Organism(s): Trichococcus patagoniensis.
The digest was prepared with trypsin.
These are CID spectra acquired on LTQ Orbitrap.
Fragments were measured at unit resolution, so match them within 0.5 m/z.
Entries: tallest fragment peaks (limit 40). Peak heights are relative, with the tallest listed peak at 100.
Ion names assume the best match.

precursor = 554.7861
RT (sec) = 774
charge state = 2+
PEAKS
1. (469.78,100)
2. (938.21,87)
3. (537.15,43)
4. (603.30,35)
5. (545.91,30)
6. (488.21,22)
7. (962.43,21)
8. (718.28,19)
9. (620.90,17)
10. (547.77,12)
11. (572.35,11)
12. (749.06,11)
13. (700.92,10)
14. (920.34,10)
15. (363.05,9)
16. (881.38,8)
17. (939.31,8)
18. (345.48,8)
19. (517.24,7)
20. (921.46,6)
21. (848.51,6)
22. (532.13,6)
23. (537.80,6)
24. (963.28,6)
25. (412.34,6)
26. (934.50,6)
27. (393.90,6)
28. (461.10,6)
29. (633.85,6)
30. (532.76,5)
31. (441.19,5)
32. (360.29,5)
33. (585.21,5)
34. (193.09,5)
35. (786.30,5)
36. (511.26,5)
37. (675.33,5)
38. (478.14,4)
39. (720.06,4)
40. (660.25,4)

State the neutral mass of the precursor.
Evaluating 2 × (m/z − 1.00728) gives 1107.558 Da.

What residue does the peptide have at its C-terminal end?
The residue is lysine (K).

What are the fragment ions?
- 360.29: y3+
- 488.21: y4+
- 603.30: y5+
- 718.28: y6+
- 881.38: y7+
- 441.19: y7++
- 938.21: y8+
- 469.78: y8++
- 749.06: b7+
- 848.51: b8+
- 962.43: b9+
- 585.21: y5-H2O+
- 920.34: y8-H2O+
- 363.05: a4+
- 478.14: a5+
- 545.91: parent-H2O++
- 939.31: y8+ isotope
- 963.28: b9+ isotope

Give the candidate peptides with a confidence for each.
GIGYDDKVNK
ID confidence: confident
Also possible: -